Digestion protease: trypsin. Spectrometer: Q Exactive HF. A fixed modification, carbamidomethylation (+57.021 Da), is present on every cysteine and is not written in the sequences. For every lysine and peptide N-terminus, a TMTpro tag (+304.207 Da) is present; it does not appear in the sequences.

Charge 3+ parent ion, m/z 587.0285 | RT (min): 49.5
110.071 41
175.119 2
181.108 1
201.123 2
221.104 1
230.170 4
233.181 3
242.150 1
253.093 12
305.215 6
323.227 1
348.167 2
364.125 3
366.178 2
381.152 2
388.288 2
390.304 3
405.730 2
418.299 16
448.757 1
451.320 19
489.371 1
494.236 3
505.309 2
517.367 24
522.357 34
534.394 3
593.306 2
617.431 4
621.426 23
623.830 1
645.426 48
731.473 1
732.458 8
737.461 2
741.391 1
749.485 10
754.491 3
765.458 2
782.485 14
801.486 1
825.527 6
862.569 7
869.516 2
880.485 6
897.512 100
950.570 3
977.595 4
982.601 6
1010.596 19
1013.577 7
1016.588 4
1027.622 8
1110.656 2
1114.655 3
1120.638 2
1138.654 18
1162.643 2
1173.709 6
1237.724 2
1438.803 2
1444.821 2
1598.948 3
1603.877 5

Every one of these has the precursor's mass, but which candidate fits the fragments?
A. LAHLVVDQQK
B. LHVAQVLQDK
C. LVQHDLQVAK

Answer: C
Matched b and y ions by option: 2 for A, 2 for B and 15 for C.

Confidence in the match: 0.99
Peak annotations: 110.07 [imm(H)] | 242.15 [int. LQ] | 253.09 [int. HD] | 305.22 [whole tag] | 366.18 [int. HDL] | 381.15 [int. QHD] | 390.30 [a1+] | 418.30 [b1+] | 451.32 [y1+] | 489.37 [a2+] | 494.24 [int. QHDL] | 517.37 [b2+] | 522.36 [y2+] | 617.43 [a3+] | 621.43 [y3+] | 645.43 [b3+] | 731.47 [y4-H2O+] | 732.46 [y4-NH3+] | 749.49 [y4+] | 754.49 [a4+] | 765.46 [b4-NH3+] | 782.49 [b4+] | 862.57 [y5+] | 869.52 [a5+] | 880.49 [b5-NH3+] | 897.51 [b5+] | 977.60 [y6+] | 982.60 [a6+] | 1010.60 [b6+] | 1110.66 [a7+] | 1114.66 [y7+] | 1120.64 [b7-H2O+] | 1138.65 [b7+] | 1237.72 [b8+]